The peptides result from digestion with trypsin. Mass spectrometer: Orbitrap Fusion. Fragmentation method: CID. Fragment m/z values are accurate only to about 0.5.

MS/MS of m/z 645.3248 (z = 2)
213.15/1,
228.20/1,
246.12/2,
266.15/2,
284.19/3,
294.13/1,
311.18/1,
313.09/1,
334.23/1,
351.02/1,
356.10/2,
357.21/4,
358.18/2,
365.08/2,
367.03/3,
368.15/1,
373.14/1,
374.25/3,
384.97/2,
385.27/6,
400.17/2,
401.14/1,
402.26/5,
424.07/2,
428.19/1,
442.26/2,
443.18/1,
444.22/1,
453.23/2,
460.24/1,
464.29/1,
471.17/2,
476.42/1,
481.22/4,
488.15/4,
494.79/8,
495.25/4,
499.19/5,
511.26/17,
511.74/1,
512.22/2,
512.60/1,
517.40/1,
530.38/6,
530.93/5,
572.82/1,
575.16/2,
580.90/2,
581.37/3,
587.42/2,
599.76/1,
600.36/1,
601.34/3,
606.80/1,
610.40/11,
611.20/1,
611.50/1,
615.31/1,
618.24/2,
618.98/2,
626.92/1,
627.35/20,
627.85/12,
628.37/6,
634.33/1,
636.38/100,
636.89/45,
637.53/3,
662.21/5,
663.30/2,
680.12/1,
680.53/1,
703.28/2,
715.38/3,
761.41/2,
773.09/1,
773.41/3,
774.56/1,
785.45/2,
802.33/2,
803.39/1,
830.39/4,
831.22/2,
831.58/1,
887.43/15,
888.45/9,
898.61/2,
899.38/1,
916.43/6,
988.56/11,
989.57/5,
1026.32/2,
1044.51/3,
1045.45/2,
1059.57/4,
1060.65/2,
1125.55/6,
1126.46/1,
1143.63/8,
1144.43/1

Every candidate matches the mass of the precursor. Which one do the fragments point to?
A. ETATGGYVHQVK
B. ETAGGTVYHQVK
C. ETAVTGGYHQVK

ETATGGYVHQVK, choice A. Number of matched b and y ions: 19 for A, 13 for B and 12 for C.

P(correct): 99%
Labelled peaks: 246.12 -> y2, 284.19 -> b3-H2O, 357.21 -> y3-NH3, 374.25 -> y3, 385.27 -> b4-H2O, 494.79 -> y9²⁺, 499.19 -> b6-H2O, 511.26 -> y4, 530.38 -> y10²⁺, 580.90 -> y11²⁺, 610.40 -> y5, 611.20 -> y5 M+1, 636.38 -> precursor-H2O²⁺, 662.21 -> b7-H2O, 663.30 -> b7-H2O M+1, 761.41 -> b8-H2O, 773.41 -> y6, 774.56 -> y6 M+1, 830.39 -> y7, 831.22 -> y7 M+1, 887.43 -> y8, 888.45 -> y8 M+1, 916.43 -> b9, 988.56 -> y9, 989.57 -> y9 M+1, 1044.51 -> b10, 1059.57 -> y10, 1060.65 -> y10 M+1, 1125.55 -> b11-H2O, 1126.46 -> b11-H2O M+1